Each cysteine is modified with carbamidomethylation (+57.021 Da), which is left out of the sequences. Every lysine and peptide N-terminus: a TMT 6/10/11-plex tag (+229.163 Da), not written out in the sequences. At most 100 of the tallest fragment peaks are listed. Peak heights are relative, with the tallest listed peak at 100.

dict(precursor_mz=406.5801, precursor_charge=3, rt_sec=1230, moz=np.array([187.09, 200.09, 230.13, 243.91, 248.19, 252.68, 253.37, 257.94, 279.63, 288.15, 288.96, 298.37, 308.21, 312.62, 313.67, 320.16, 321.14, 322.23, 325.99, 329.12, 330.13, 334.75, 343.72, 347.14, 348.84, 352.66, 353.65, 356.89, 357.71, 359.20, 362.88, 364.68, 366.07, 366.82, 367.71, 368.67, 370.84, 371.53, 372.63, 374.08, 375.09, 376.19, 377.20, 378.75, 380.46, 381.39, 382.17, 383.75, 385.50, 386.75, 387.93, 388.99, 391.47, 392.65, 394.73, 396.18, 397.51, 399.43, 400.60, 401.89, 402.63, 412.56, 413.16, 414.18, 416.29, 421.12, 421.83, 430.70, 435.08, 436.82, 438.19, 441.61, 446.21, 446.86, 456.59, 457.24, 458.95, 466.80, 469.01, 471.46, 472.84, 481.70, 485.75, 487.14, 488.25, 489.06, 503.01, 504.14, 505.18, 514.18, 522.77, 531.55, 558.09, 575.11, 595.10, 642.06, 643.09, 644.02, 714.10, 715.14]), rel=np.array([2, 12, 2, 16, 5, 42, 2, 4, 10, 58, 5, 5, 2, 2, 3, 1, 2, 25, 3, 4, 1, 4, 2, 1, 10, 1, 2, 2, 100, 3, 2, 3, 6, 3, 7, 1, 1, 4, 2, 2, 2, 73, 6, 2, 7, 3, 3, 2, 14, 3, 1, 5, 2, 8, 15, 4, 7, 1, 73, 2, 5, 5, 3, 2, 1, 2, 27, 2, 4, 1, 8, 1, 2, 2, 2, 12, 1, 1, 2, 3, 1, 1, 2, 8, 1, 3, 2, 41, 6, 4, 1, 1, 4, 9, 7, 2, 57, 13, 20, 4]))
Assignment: VQGEAQK (secure)
Modifications: only the fixed ones
Precursor mass error: +0.3 ppm
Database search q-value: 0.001
Order not shown by the fragments: none
Identified fragments: y2++ at 252.68, y3++ at 288.15, b4++ at 322.23, b1 at 329.12, b5++ at 357.71, y1 at 376.19, y1 isotope at 377.20, p-H2O+++ at 400.60, b6++ at 421.83, b2 at 457.24, y2-NH3 at 487.14, y2-NH3 isotope at 488.25, y2 at 504.14, y2 isotope at 505.18, b3 at 514.18, y3 at 575.11, b4 at 643.09, b4 isotope at 644.02, b5 at 714.10, b5 isotope at 715.14

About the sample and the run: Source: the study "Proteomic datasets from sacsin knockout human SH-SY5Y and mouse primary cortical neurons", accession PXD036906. Sample from Mus musculus. The enzyme used for digestion was trypsin. Spectra were acquired by CID fragmentation. The fragment scans are low resolution (about ±0.5 m/z).